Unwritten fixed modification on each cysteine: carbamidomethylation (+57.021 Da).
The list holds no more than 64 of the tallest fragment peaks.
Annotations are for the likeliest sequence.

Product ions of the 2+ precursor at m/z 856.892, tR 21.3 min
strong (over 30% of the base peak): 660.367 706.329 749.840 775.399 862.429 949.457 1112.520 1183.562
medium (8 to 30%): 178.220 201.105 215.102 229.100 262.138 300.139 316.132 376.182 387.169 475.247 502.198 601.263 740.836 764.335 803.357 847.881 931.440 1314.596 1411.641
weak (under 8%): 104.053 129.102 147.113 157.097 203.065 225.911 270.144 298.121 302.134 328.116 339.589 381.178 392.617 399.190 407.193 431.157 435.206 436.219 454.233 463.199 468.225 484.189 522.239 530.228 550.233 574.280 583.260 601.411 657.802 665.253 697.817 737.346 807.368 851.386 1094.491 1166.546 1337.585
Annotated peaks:
104.053  imm. M
129.102  y1-H2O
147.113  y1
201.105  int PM-CO
203.065  int DS
215.102  b2
229.100  int PM
262.138  y2
298.121  int SPM-H2O
300.139  int PMA
302.134  b3
316.132  int SPM
376.182  y3
381.178  b4-H2O
387.169  int SPMA
399.190  b4
431.157  int DSPM
463.199  int PMAY
475.247  y4
530.228  b5
550.233  int PMAYS
583.260  b6-H2O
601.263  b6
657.802  y12^2
660.367  y6
697.817  y13-NH3^2
706.329  y13^2
740.836  y14-H2O^2
749.840  y14^2
764.335  b7
775.399  y7
807.368  y15^2
847.881  prec-H2O^2
862.429  y8
931.440  y9-H2O
949.457  y9
1094.491  y10-H2O
1112.520  y10
1166.546  y11-NH3
1183.562  y11
1314.596  y12
1337.585  b13
1411.641  y13
Candidate: VDSPMAYSSN[Deamidated]GKVNDK, 99%
Elemental formula: C71H113N19O28S | Cleavages seen: 14 of 15

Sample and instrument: The sample: run type: standard; material: synthetic tryptic peptide pool. Tandem mass spectra were obtained on Orbitrap Fusion ETD by means of HCD fragmentation. These are synthetic peptides, not a digest.